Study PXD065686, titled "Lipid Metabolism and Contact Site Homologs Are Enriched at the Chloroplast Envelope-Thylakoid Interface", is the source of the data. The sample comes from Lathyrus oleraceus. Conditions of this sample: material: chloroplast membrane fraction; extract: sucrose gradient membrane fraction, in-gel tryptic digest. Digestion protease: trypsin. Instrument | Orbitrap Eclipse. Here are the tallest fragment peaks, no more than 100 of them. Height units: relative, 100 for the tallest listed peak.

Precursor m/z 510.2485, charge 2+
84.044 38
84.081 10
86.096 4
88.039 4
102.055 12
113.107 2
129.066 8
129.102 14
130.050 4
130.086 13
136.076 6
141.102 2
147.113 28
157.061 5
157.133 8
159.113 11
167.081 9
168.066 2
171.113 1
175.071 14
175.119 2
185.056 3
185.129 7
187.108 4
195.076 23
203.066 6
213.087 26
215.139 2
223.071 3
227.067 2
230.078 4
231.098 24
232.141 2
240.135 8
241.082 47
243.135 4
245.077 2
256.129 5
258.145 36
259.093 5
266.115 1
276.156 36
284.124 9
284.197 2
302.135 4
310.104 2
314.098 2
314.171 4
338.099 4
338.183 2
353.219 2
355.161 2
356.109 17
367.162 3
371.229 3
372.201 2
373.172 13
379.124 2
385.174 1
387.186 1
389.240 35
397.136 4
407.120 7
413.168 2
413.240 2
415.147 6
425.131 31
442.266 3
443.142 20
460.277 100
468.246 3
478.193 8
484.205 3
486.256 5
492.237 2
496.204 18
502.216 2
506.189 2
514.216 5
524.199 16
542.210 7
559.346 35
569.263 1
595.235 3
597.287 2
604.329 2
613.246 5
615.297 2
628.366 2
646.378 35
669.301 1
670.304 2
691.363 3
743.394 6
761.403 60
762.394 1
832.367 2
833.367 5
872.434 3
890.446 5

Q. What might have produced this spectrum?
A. EEDSVALEK (confidence 99%)

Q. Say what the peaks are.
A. 147.113 = y(1) | 276.156 = y(2) | 389.240 = y(3) | 460.277 = y(4) | 559.346 = y(5) | 646.378 = y(6) | 761.403 = y(7) | 890.446 = y(8) | 259.093 = b(2) | 129.102 = y(1)-H2O | 130.086 = y(1)-NH3 | 258.145 = y(2)-H2O | 371.229 = y(3)-H2O | 442.266 = y(4)-H2O | 628.366 = y(6)-H2O | 743.394 = y(7)-H2O | 372.201 = y(7)-H2O²⁺ | 872.434 = y(8)-H2O | 241.082 = b(2)-H2O | 356.109 = b(3)-H2O | 443.142 = b(4)-H2O | 542.210 = b(5)-H2O | 613.246 = b(6)-H2O | 102.055 = a(1) | 231.098 = a(2) | 157.133 = internal-AL-CO | 159.113 = internal-SV-CO | 171.113 = internal-VA | 175.071 = internal-DS-CO | 185.056 = internal-DS-H2O | 185.129 = internal-AL | 187.108 = internal-SV | 203.066 = internal-DS | 215.139 = internal-LE-CO | 227.067 = internal-ED-H2O | 243.135 = internal-LE | 245.077 = internal-ED | 284.124 = internal-DSV-H2O | 284.197 = internal-VAL | 302.135 = internal-DSV | 314.171 = internal-ALE | 373.172 = internal-DSVA | 413.240 = internal-VALE | 84.044 = imm(E-H2O) | 84.081 = imm(K-NH3) | 86.096 = imm(L/I) | 88.039 = imm(D)

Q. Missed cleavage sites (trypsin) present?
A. None present.